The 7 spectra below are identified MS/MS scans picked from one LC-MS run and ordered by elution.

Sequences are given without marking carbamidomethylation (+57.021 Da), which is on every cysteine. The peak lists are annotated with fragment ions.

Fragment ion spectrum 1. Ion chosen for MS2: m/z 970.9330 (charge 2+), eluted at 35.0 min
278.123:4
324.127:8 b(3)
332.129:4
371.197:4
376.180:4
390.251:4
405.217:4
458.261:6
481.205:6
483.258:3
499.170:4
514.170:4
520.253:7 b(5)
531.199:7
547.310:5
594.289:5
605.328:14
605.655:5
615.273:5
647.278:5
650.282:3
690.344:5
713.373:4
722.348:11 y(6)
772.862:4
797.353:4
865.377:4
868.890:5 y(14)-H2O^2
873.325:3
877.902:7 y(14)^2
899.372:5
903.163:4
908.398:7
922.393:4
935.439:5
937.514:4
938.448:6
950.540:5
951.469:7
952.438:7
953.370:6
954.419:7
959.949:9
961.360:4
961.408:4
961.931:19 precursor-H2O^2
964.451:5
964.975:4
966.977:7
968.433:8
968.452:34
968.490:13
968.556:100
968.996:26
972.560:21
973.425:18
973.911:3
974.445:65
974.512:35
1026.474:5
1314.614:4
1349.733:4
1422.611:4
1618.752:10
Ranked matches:
1. EGHPVCYNVYGEFQNK 90%
Calculated monoisotopic mass: 1939.8523 Da

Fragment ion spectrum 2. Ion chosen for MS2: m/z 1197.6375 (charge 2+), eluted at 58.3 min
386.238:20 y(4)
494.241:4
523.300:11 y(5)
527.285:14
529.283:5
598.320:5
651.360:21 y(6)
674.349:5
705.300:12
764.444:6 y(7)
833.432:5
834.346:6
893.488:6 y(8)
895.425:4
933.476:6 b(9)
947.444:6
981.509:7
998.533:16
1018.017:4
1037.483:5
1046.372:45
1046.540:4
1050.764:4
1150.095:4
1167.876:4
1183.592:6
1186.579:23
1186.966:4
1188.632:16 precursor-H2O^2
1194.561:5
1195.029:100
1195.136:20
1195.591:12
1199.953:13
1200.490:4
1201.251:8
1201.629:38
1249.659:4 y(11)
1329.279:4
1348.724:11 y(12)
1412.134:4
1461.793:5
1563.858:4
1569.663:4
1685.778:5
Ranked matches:
1. LFVTNDAATIVNELEIQHPAAK 90%
Calculated monoisotopic mass: 2393.2591 Da | Taxon: Arabidopsis thaliana

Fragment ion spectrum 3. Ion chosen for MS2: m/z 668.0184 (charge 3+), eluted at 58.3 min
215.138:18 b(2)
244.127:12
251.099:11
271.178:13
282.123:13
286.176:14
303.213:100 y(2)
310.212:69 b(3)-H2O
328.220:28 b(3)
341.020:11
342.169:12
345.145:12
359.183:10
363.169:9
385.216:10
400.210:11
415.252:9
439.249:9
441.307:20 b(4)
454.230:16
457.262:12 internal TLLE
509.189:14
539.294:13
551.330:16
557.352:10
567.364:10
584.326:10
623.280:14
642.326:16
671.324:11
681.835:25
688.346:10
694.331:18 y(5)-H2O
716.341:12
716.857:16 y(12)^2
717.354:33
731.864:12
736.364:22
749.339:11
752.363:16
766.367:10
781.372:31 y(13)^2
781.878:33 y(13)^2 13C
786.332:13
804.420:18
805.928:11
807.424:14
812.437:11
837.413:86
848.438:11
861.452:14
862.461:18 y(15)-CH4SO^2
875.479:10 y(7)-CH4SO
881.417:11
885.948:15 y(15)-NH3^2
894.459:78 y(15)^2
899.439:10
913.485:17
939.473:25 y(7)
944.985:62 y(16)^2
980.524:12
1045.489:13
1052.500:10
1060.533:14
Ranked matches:
1. ITLLEAGDHILNM[+15.9949]FDKR 90%
Calculated monoisotopic mass: 2001.0353 Da

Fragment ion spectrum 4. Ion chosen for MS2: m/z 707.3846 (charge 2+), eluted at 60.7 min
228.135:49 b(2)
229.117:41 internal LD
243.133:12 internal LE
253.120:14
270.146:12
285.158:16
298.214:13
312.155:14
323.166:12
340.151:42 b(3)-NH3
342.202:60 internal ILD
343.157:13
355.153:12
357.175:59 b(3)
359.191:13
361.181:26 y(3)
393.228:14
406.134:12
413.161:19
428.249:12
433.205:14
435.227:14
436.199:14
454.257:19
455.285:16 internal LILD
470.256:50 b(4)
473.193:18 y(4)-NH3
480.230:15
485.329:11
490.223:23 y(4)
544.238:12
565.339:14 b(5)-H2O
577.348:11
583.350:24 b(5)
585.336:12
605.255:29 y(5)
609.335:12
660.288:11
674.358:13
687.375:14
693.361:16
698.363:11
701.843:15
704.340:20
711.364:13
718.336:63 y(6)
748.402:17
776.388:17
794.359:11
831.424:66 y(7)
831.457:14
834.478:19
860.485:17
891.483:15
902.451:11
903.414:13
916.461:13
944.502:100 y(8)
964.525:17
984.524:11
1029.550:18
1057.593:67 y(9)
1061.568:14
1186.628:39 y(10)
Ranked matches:
1. NLEILILDEADR 99%
Calculated monoisotopic mass: 1412.7511 Da

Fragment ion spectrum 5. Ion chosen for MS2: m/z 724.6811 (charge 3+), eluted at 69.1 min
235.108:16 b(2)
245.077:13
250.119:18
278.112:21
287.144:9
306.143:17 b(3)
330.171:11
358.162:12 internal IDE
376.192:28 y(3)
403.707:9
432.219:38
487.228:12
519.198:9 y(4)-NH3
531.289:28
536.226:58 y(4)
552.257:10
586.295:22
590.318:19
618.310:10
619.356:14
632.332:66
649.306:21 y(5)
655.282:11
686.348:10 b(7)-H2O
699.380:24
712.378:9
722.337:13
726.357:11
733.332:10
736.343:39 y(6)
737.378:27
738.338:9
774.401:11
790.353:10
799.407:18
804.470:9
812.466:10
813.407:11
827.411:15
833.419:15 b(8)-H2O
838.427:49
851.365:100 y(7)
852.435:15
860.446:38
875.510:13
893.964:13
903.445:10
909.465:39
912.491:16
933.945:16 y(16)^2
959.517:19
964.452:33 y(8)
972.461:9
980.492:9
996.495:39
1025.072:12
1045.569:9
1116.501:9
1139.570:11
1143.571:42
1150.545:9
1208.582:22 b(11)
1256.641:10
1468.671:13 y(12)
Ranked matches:
1. AYAPSTIFIDEIDSLCNSR 99%
Calculated monoisotopic mass: 2171.0205 Da | Taxon: Arabidopsis thaliana
Likely co-fragmented peptide: VNPNFQVLLFSATFNETVK [z=3] - 590.32 is y(5), 737.38 is y(6), 799.41 is b(7), 838.43 is y(7), 909.47 is y(8), 912.49 is b(8), 996.50 is y(9), 1143.57 is y(10)

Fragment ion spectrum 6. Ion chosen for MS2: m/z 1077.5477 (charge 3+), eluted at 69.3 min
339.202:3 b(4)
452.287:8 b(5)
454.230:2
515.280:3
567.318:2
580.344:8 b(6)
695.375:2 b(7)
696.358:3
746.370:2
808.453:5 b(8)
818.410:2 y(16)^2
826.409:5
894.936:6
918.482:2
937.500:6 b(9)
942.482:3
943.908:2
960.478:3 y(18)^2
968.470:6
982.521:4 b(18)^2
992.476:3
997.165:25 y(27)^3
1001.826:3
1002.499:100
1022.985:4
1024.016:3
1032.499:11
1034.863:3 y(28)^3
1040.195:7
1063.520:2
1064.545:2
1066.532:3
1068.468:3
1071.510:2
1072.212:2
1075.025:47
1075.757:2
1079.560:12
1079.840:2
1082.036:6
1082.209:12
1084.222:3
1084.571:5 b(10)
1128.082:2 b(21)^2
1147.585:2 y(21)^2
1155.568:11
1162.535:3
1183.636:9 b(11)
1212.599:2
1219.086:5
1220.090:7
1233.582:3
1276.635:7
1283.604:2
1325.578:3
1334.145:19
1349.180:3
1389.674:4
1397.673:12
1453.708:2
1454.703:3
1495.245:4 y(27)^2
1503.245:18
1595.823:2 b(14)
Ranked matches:
1. AGLPLQDLEFVQFHPTGIYGAGCLITEGAR 90%
Calculated monoisotopic mass: 3229.6230 Da

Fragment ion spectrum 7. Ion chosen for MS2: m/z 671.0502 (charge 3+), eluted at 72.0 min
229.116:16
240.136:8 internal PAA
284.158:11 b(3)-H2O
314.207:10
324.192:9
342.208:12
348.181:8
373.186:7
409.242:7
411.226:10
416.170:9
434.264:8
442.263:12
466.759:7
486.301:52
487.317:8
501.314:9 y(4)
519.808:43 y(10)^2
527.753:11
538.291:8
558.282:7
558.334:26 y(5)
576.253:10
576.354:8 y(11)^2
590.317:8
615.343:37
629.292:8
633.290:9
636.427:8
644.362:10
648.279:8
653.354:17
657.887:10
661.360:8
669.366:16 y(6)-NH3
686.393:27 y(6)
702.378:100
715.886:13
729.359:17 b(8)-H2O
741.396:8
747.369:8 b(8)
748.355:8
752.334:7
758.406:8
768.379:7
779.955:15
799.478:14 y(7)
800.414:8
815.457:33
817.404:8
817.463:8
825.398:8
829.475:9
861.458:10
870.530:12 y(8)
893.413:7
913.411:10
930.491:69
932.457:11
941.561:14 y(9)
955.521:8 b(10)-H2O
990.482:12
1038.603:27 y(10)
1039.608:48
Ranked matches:
1. TSIMSAVGLLPAALQGINVR 90%
Calculated monoisotopic mass: 2010.1296 Da

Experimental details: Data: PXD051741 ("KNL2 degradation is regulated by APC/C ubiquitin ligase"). The sample was taken from Arabidopsis thaliana. Proteolysis: trypsin. Acquisition instrument: maXis.